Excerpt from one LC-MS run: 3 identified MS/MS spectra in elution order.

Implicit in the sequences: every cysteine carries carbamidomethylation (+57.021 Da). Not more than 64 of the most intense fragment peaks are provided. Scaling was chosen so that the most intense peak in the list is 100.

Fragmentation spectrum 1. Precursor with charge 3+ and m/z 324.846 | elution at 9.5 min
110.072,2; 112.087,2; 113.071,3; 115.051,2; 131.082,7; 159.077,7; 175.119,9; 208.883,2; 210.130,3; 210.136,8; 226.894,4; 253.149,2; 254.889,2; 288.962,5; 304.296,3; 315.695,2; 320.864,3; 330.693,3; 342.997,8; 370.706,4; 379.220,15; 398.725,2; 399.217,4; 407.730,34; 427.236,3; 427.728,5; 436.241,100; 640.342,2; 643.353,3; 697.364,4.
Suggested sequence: TGGPSRLER
Chance of being right: 99%
Formula: C39H69N15O14 | Neutral mass: 971.516 Da
Matched peaks:
112.087  R-NH3 immonium
115.051  int GG
131.082  a2+
159.077  b2+
175.119  y1+
253.149  y6+++
330.693  y5++
370.706  y6-NH3++
379.220  y6++
398.725  y7-H2O++
399.217  y7-NH3++
407.730  y7++
427.236  y8-H2O++
427.728  y8-NH3++
436.241  y8++
643.353  y5-NH3+

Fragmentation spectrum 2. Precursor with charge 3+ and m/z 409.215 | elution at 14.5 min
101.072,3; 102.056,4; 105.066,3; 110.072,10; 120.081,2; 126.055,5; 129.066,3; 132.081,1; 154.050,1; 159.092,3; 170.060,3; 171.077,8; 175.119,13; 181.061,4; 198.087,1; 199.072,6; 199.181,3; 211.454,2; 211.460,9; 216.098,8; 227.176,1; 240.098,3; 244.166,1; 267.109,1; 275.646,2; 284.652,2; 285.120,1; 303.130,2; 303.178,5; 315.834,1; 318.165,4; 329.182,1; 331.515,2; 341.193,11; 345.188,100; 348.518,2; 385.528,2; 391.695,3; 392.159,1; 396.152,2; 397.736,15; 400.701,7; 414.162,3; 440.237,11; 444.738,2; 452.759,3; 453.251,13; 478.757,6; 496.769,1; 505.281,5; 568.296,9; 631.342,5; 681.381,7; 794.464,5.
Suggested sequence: ESSQLLQHQR
Chance of being right: 99%
Formula: C50H84N18O18 | Neutral mass: 1224.623 Da
Matched peaks:
101.072  Q immonium
102.056  a1+
110.072  H immonium
175.119  y1+
199.072  b2-H2O+
284.652  y4++
285.120  int SSQ-H2O
303.130  int SSQ
303.178  y2+
329.182  int SQL
341.193  y5++
397.736  y6++
414.162  b4-H2O+
440.237  y3+
453.251  y7-NH3++
496.769  y8-NH3++
505.281  y8++
568.296  y4+
681.381  y5+
794.464  y6+

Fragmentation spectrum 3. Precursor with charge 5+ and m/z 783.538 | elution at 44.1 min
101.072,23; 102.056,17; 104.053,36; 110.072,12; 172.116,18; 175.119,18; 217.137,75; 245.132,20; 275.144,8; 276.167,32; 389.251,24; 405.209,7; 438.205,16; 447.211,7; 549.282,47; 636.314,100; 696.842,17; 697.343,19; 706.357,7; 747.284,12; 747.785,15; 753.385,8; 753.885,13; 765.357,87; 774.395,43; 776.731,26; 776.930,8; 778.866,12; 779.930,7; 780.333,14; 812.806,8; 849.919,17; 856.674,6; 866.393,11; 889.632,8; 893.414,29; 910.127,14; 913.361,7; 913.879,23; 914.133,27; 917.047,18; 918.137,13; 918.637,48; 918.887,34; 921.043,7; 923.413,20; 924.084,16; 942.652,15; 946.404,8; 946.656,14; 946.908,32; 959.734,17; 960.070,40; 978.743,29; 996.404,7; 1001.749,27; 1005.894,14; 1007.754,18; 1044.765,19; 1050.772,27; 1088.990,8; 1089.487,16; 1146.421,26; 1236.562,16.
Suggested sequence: MLDACSHSEDPEHDISGEMNATHIAQGSQESCITR
Chance of being right: 90%
Formula: C155H245N49O62S4 | Neutral mass: 3912.654 Da
Matched peaks:
101.072  Q immonium
102.056  E immonium
104.053  M immonium
110.072  H immonium
175.119  y1+
217.137  a2+
245.132  b2+
275.144  y4++
276.167  y2+
389.251  y3+
438.205  y7-H2O++
447.211  y7++
549.282  y4+
636.314  y5+
765.357  y6+
779.930  precursor-H2O^5
812.806  b14++
893.414  y7+
917.047  b25+++
923.413  y25+++
959.734  b26+++
960.070  b26+++ isotope
978.743  b27+++
1005.894  b18++
1007.754  b28+++
1088.990  y20++
1089.487  y20++ isotope
1146.421  b10+
1236.562  y11+

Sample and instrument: This sample is of Homo sapiens origin. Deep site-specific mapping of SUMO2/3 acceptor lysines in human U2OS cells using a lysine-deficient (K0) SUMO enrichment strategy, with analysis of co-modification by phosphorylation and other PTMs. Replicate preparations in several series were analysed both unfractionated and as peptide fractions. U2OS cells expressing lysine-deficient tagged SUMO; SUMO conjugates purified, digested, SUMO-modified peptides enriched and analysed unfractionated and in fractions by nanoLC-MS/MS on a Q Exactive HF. Sample details: strain: U2OS; material: cells; method: Q Exactive HF; fraction: F2. Cleavage enzyme: trypsin. Precursor fragmentation: HCD.